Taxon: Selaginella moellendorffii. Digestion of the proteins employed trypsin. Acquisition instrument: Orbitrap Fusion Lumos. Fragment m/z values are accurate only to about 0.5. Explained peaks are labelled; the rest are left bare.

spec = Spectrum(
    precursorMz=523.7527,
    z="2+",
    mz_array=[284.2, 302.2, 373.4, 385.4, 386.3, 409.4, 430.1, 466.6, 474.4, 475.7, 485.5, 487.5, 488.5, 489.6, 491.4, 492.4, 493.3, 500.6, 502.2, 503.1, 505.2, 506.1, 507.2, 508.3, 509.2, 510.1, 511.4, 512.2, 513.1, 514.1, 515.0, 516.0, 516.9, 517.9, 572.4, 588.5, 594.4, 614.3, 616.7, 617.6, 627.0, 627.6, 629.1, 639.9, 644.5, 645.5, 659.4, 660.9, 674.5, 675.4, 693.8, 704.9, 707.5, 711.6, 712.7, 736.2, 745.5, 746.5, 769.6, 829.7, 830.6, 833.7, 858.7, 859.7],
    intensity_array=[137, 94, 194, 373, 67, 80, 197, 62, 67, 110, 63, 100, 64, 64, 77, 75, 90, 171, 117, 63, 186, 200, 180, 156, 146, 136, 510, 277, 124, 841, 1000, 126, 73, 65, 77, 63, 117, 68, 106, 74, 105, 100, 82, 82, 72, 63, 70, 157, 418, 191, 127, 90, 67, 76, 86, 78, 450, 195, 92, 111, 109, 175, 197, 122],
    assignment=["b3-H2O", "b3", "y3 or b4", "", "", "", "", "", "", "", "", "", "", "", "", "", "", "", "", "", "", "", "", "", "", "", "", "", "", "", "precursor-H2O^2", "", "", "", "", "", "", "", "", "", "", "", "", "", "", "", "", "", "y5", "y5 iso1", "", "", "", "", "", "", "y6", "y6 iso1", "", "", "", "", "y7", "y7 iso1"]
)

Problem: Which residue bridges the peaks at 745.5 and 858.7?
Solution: With a residue mass of 113.1, leucine or isoleucine (L/I) matches the gap of 113.2.

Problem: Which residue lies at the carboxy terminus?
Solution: Lysine (K)

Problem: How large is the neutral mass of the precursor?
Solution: 1045.491 Da [(m/z − 1.00728) × 2].

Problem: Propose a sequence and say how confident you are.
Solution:
1) GMLAWDPEK [95%]

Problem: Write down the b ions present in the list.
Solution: b3.

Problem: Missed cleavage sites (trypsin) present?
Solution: No missed sites.

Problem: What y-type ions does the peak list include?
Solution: y5, y6 and y7.

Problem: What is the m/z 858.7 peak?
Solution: m/z 858.7, ion y7, the last 7 residues (LAWDPEK), charge 1+.